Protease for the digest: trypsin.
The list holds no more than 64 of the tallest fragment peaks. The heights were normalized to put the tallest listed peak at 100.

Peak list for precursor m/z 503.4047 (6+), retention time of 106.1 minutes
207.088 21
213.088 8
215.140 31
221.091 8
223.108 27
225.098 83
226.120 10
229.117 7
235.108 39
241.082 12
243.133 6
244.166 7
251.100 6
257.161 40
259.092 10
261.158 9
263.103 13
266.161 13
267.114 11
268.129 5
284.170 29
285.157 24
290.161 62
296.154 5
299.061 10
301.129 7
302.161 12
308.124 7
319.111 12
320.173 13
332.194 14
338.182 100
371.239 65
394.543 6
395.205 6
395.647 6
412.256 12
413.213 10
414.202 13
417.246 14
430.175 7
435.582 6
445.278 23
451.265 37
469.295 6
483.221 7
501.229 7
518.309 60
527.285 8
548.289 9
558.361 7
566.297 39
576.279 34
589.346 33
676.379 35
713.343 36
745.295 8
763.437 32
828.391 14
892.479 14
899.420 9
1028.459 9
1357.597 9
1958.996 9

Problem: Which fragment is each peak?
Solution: 207.088 b2-18 | 225.098 b2 | 266.161 y2-18 | 284.170 y2 | 308.124 SYG internal | 320.173 b3-18 | 338.182 b3 | 395.205 y3-18 | 412.256 KPVS internal | 413.213 y3 | 430.175 HYE internal | 451.265 b4 | 548.289 b5-18 | 566.297 b5 | 576.279 y4 | 713.343 y5 | 828.391 b7 | 899.420 y6 | 1028.459 y7 | 1357.597 y10

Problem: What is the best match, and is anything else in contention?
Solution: HSLLDFDKPVSYGAQAEEEWHYEHK
Chance of being right: 0.99

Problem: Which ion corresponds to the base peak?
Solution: What appears at m/z 338.182 is b3, namely the first 3 residues (HSL), charge 1+.

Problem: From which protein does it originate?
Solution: 2-oxoacid:ferredoxin oxidoreductase subunit alpha (HGK51_05280, A0ABD7CCW7, Helicobacter pylori), residues 204 to 228; it is shared, with other genes numbering 27.

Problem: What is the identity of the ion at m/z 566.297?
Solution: The peak at m/z 566.297 belongs to b5, i.e. the first 5 residues (HSLLD), charge 1+.

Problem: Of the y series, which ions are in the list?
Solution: y2, y3, y4, y5, y6, y7 and y10.